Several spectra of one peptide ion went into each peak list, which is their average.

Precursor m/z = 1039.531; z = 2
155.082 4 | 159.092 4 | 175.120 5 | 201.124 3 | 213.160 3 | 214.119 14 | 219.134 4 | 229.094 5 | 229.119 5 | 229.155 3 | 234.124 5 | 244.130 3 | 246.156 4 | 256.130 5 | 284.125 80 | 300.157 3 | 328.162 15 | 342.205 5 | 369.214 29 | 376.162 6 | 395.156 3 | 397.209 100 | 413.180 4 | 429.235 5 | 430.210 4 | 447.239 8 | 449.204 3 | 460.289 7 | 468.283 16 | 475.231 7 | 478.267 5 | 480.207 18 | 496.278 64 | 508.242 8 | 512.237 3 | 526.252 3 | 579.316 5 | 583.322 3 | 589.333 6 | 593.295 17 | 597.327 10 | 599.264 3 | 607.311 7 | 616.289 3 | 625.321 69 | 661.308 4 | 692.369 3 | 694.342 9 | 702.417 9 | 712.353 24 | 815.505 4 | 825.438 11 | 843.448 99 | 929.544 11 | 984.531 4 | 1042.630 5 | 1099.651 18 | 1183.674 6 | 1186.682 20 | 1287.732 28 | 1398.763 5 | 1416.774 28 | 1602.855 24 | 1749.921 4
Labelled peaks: imm W (159.092) | y1 (175.120) | b2 (214.119) | y2 (246.156) | y4 (460.289) | y5 (589.333) | y6 (702.417) | y7 (815.505) | y8 (929.544) | y9 (1042.630) | y10 (1099.651) | y11 (1186.682) | y12 (1287.732) | y13-H2O (1398.763) | y13 (1416.774) | y14 (1602.855) | y15 (1749.921)
Candidates, best first:
* VNN(deam)FWETSGLNILETLAR: 95%
Modifications: deamidation on N3
Molecular formula: C93H144N24O30
Calculated mass: 2077.0480 Da
Explained intensity: 22%
Cleavages seen: 15 of 17
Protein match: Fatty acid metabolism regulator protein (fadR, P0A8V6)
Order not shown by the fragments: V1-N2, T15-L16

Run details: Sample: Escherichia coli. The data were collected using HCD fragmentation.